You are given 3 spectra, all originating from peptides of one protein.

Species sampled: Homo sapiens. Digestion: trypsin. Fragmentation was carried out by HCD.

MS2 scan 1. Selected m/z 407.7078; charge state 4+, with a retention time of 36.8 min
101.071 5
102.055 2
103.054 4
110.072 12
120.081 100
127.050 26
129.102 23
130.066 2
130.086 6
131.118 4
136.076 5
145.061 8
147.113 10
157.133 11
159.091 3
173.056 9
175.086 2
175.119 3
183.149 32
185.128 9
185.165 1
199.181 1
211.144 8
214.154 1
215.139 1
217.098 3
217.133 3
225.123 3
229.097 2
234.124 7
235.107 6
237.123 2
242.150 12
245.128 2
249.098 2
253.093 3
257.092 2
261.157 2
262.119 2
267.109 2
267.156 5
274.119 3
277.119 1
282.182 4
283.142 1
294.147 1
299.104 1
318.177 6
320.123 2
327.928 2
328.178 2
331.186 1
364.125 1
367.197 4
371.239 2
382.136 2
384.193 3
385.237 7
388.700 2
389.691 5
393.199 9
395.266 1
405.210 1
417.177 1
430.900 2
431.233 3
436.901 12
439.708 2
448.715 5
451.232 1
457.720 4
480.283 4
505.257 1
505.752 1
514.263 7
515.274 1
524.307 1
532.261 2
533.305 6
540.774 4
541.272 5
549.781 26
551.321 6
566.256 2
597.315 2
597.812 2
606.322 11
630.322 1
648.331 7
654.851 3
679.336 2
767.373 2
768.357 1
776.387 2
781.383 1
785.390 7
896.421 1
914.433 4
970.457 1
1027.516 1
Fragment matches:
m/z 147.113: y1
m/z 261.157: y2
m/z 318.177: y3
m/z 533.305: y5
m/z 267.156: y5 2+
m/z 648.331: y6
m/z 785.390: y7
m/z 393.199: y7 2+
m/z 914.433: y8
m/z 457.720: y8 2+
m/z 1027.516: y9
m/z 514.263: y9 2+
m/z 549.781: y10 2+
m/z 606.322: y11 2+
m/z 654.851: y12 2+
m/z 436.901: y12 3+
m/z 327.928: y12 4+
m/z 173.056: b2
m/z 320.123: b3
m/z 417.177: b4
m/z 129.102: y1-H2O
m/z 130.086: y1-NH3
m/z 630.322: y6-H2O
m/z 767.373: y7-H2O
m/z 768.357: y7-NH3
m/z 384.193: y7-H2O 2+
m/z 896.421: y8-H2O
m/z 448.715: y8-H2O 2+
m/z 505.257: y9-H2O 2+
m/z 505.752: y9-NH3 2+
m/z 540.774: y10-H2O 2+
m/z 541.272: y10-NH3 2+
m/z 597.315: y11-H2O 2+
m/z 597.812: y11-NH3 2+
m/z 145.061: a2
m/z 157.133: int. IA-CO
m/z 183.149: int. PI-CO
m/z 185.128: int. IA
m/z 211.144: int. PI
m/z 217.133: int. FP-CO
m/z 245.128: int. FP
m/z 249.098: int. EH-H2O
m/z 253.093: int. HD
m/z 267.109: int. EH
m/z 282.182: int. PIA
m/z 364.125: int. EHD-H2O
m/z 382.136: int. EHD
m/z 395.266: int. PIAL
m/z 451.232: int. ALEH
m/z 524.307: int. PIALE
m/z 102.055: imm E
m/z 110.072: imm H
m/z 120.081: imm F
m/z 328.178: y12 4+ isotope
Interpretation: GDFPIALEHDSKGNK
Match confidence: 0.99

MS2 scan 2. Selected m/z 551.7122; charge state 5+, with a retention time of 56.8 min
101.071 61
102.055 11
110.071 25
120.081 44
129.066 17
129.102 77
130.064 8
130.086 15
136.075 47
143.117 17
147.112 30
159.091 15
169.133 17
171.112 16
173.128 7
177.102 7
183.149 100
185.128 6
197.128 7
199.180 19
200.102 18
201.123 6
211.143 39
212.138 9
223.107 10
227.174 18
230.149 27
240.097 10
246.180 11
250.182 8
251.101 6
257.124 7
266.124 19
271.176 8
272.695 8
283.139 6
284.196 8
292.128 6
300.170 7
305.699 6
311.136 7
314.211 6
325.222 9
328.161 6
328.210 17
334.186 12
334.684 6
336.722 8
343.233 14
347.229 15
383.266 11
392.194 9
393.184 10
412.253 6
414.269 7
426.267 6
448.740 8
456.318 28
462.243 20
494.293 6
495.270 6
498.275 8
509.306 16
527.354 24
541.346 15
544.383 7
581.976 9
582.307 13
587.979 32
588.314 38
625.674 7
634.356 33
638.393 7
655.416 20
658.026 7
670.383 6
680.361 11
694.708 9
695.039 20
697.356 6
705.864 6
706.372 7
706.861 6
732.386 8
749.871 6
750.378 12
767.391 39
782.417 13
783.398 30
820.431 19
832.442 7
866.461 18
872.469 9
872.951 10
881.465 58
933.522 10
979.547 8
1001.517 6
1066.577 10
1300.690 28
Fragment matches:
m/z 147.112: y1
m/z 246.180: y2
m/z 347.229: y3
m/z 494.293: y4
m/z 680.361: y6
m/z 767.391: y7
m/z 866.461: y8
m/z 979.547: y9
m/z 1066.577: y10
m/z 1300.690: y12
m/z 783.398: y14 2+
m/z 881.465: y16 2+
m/z 587.979: y16 3+
m/z 625.674: y17 3+
m/z 658.026: y18 3+
m/z 230.149: b2
m/z 343.233: b3
m/z 456.318: b4
m/z 527.354: b5
m/z 655.416: b6
m/z 328.210: b6 2+
m/z 129.102: y1-H2O
m/z 130.086: y1-NH3
m/z 705.864: y13-H2O 2+
m/z 872.469: y16-H2O 2+
m/z 872.951: y16-NH3 2+
m/z 212.138: b2-H2O
m/z 325.222: b3-H2O
m/z 328.161: int. AQQ
m/z 334.186: int. PVH
m/z 426.267: int. LLAQ
m/z 462.243: int. PVHQ
m/z 101.071: imm Q
m/z 102.055: imm E
m/z 110.071: imm H
m/z 120.081: imm F
m/z 588.314: y16 3+ isotope
m/z 706.372: y13-H2O 2+ isotope
Interpretation: TKLLAQQPLPVHQPHSLVSEGFTVK
Match confidence: 0.99

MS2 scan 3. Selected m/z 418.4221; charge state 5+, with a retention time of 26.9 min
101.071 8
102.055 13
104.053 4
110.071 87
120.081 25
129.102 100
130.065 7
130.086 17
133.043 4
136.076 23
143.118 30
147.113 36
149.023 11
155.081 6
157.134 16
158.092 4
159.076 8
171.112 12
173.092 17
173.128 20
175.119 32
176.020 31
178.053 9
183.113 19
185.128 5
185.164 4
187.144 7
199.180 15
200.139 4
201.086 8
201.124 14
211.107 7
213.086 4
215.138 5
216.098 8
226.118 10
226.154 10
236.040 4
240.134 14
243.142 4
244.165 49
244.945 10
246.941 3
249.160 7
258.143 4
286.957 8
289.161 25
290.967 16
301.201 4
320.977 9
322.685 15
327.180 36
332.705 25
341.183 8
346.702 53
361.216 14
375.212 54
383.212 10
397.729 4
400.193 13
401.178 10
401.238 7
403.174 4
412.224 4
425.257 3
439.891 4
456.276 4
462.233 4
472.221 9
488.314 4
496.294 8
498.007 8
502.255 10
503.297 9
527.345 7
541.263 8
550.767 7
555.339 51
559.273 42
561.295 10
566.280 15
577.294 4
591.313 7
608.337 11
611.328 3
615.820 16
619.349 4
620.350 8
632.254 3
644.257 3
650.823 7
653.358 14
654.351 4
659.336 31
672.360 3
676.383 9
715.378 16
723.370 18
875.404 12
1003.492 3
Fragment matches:
m/z 147.113: y1
m/z 244.165: y2
m/z 375.212: y3
m/z 503.297: y4
m/z 715.378: y6
m/z 875.404: y7
m/z 1003.492: y8
m/z 502.255: y8 2+
m/z 559.273: y9 2+
m/z 615.820: y10 2+
m/z 659.336: y11 2+
m/z 439.891: y11 3+
m/z 171.112: b2
m/z 129.102: y1-H2O
m/z 130.086: y1-NH3
m/z 226.154: y2-H2O
m/z 550.767: y9-NH3 2+
m/z 650.823: y11-NH3 2+
m/z 143.118: a2
m/z 341.183: int. PDK
m/z 403.174: int. NKC[Carbamidomethyl]
m/z 472.221: int. PDKM
m/z 102.055: imm E
m/z 104.053: imm M
m/z 133.043: imm C(cam)
Interpretation: VAEKETLSLNKC[Carbamidomethyl]PDKMPK
Match confidence: 0.99

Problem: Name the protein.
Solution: Parkin coregulated gene protein (PACRG, Q96M98).

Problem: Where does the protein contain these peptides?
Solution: VAEKETLSLNKCPDKMPK (2-19), TKLLAQQPLPVHQPHSLVSEGFTVK (21-45), GDFPIALEHDSKGNK (79-93).

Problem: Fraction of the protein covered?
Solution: The protein has 296 residues and they cover 58 of them (20%).